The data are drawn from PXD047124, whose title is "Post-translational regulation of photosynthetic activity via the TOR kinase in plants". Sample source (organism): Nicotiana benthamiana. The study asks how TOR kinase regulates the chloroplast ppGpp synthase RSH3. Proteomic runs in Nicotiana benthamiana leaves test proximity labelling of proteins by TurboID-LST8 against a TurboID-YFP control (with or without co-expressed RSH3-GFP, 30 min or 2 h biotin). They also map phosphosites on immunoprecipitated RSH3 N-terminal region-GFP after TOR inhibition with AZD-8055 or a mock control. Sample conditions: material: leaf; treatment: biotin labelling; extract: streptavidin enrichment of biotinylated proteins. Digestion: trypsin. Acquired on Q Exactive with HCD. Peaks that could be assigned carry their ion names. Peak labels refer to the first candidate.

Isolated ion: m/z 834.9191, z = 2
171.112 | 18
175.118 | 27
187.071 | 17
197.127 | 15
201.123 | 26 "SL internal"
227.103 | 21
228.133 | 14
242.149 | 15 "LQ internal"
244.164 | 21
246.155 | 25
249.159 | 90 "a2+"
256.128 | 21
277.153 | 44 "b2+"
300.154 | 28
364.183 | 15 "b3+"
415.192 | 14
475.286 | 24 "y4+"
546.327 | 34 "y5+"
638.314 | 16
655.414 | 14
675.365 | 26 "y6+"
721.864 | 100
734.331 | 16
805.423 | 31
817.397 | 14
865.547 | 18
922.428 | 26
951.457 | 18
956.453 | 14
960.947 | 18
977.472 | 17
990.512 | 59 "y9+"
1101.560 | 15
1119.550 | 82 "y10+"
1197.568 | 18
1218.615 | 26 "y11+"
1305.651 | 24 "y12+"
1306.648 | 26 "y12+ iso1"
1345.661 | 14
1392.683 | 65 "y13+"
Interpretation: LYSSVESDIEASLQK (high, 99%)
Calculated mass: 1667.8254 Da | Error: -1.0 ppm | Intensity explained: 49% | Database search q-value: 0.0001 | Residues whose order the peaks leave open: L1-Y2, S7-I9, S12-K15